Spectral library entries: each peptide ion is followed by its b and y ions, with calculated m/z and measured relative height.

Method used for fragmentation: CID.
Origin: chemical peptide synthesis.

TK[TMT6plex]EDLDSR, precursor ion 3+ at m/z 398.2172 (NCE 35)
131.579 1 y2++
175.119 21 y1
230.160 46 b2++
245.635 12 y4++
262.151 45 y2
294.681 41 b3++
303.148 6 y5++
352.195 40 b4++
367.669 48 y6++
377.178 78 y3
408.737 17 b5++
459.313 100 b2
466.250 38 b6++
490.262 35 y4
509.766 1 b7++
546.298 10 y7++
588.355 9 b3
605.289 40 y5
703.382 4 b4
734.332 23 y6

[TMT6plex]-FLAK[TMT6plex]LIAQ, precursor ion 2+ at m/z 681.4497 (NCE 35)
377.239 7 b1
459.812 16 b4++
490.323 6 b2
516.354 31 b5++
561.360 4 b3
572.897 100 b6++
608.415 87 b7++
801.540 5 y5
872.577 8 y6
918.618 2 b4
985.661 8 y7
1031.702 2 b5
1144.786 2 b6
1215.823 2 b7

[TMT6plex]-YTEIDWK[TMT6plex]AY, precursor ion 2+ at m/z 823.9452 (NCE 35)
393.234 10 b1
494.281 5 b2
610.376 11 y3
623.324 21 b3
697.890 60 b7++
733.408 59 b8++
736.408 12 b4
796.456 93 y4
851.435 100 b5
911.482 16 y5
1024.567 14 y6
1037.514 7 b6
1153.609 7 y7
1254.657 19 y8

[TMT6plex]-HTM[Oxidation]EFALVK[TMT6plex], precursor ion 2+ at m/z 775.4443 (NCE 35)
367.229 3 b1
376.276 10 y1
468.277 2 b2
475.344 4 y2
588.428 4 y3
659.465 3 y4
744.355 100 b4
806.534 4 y5
891.423 1 b5
935.576 2 y6
962.460 2 b6
1075.544 3 b7
1082.612 2 y7
1174.613 5 b8
1183.659 4 y8

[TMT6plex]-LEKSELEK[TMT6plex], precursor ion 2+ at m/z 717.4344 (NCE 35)
343.254 1 b1
344.216 1 b4++
374.226 2 y4++
376.276 69 y1
472.297 55 b2
505.318 3 y2
529.800 28 b7++
546.311 8 y7++
600.392 8 b3
618.402 55 y3
687.424 47 b4
747.445 39 y4
816.466 64 b5
834.477 2 y5
962.572 100 y6
1058.593 47 b7
1091.615 1 y7